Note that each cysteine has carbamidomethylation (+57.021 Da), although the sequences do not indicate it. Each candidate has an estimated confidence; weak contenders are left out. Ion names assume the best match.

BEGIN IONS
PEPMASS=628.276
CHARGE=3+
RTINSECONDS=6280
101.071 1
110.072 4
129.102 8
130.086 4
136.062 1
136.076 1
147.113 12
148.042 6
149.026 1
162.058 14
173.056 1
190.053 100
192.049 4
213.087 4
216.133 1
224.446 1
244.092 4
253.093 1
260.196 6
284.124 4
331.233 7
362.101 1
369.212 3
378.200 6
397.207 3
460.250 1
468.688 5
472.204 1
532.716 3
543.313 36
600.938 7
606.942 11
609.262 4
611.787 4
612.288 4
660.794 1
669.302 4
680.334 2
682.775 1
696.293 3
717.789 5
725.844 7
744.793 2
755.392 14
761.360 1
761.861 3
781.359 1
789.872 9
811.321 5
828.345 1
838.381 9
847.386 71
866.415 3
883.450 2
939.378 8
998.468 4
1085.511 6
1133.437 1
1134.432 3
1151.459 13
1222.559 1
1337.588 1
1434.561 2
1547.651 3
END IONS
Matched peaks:
147.113  y1
260.196  y2
331.233  y3
543.313  y5
755.392  y7
378.200  y7^2+
883.450  y8
998.468  y9
1085.511  y10
1222.559  y11
611.787  y11^2+
1337.588  y12
669.302  y12^2+
725.844  y13^2+
761.360  y14^2+
789.872  y15^2+
129.102  y1-H2O
130.086  y1-NH3
660.794  y12-NH3^2+
781.359  y15-NH3^2+
838.381  y16-NH3^2+
606.942  precursor-CH4SO^3+
284.124  int. PDA
397.207  int. PDAI
101.071  imm Q
110.072  imm H
612.288  y11^2+ iso1
Call: [Carbamyl]-M[Oxidation]NGALDHSDQPDPDAIK (0.99)
Calculated monoisotopic mass: 1881.8163 Da | Source protein: CUGBP Elav-like family member 2 (CELF2, O95319) | Order not shown by the fragments: M1-N2, P11-D12, P13-D14

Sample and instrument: The sample is from Homo sapiens. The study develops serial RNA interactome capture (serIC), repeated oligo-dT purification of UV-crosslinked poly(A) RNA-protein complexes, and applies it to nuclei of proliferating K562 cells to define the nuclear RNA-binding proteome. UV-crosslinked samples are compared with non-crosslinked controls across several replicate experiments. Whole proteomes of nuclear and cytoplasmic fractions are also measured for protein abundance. K562 nuclei, UV-crosslinked (0.4 J/cm2) or not; serial poly(A) capture, RNase digestion; trypsin; direct injection or SAX pH fractions (or SCX for nuclear/cytoplasmic proteomes); nanoLC C18 180 min, Q Exactive Plus, DDA top12. Experimental condition: strain: K562; material: nuclei; treatment: UV crosslinking; dose: 0.4 J/cm2 UVC; extract: serial poly(A) RNA interactome capture; method: nanoLC-MS/MS Q Exactive Plus, data-dependent; fraction: strong anion exchange pH 3. The protease used was trypsin. Peptides were fragmented with HCD.